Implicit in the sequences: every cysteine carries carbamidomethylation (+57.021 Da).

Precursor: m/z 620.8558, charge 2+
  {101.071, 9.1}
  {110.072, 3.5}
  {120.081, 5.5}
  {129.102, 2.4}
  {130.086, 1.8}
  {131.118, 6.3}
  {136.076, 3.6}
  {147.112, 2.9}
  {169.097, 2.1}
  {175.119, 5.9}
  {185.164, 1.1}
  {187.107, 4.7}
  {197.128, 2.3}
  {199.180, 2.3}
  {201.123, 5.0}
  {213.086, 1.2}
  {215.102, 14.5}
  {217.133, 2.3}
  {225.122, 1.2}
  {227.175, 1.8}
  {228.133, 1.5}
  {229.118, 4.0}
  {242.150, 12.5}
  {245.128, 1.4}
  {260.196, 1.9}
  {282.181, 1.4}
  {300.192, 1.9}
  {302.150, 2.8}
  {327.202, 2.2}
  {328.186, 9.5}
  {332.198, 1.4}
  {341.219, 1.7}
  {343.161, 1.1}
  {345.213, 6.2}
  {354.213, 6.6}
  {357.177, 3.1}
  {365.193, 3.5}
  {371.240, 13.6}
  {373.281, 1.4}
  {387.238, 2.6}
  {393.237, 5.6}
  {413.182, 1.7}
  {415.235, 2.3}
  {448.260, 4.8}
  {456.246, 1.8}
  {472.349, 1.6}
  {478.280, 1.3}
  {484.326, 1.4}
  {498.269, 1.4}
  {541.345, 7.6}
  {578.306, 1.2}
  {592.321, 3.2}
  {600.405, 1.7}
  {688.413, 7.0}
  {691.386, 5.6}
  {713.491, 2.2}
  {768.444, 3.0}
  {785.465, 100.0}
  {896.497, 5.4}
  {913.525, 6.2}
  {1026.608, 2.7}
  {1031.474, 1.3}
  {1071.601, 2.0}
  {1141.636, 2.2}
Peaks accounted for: 175.119 (y1 +R), 371.240 (y3 +PV), 484.326 (y4 +I), 541.345 (y5 +G), 688.413 (y6 +F), 785.465 (y7 +P), 393.237 (y7²⁺), 913.525 (y8 +Q), 1026.608 (y9 +L), 1141.636 (y10 +D), 215.102 (b2 +VD), 328.186 (b3 +L), 456.246 (b4 +Q), 354.213 (y3-NH3), 768.444 (y7-NH3), 896.497 (y8-NH3), 187.107 (a2), 300.192 (a3), 197.128 (int(PV)), 201.123 (int(DL-CO)), 217.133 (int(PF-CO)), 229.118 (int(DL)), 242.150 (int(LQ)), 245.128 (int(PF)), 302.150 (int(PFG)), 357.177 (int(DLQ)), 415.235 (int(PFGI)), 101.071 (imm. Q), 120.081 (imm. F)
Peptide call: VDLQPFGIPVR
Match probability: 99%
Molecular formula: C58H93N15O15 | Calculated mass: 1239.6976 Da | Intensity explained: 75% | Bond coverage: 9 of 10 | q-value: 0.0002 | From protein: Glucose-methanol-choline oxidoreductase N-terminal domain-containing protein (110679627, A0A6I8U312) | Position in protein: 228-238 | Species: Aedes aegypti | Measured neutral mass: 1239.697 Da
Likely also present: INHINVVDDQLQVLLK (3+, m/z 621.02): 147.112 (y1), 228.133 (b2), 260.196 (y2), 365.193 (b3), 373.281 (y3), 472.349 (y4), 478.280 (b4), 592.321 (b5), 600.405 (y5), 691.386 (b6), 713.491 (y6), 1071.601 (y9)

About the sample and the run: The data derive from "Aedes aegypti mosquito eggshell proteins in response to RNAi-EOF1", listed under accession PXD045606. The sample material stems from Aedes aegypti aegypti. Experimental condition: material: eggshell from mature ovarian follicles; extract: 6 M guanidine hydrochloride extraction, gel band; time: 4 days after blood meal. Digestion enzyme: trypsin. Measurements were performed with Q Exactive Plus as the instrument.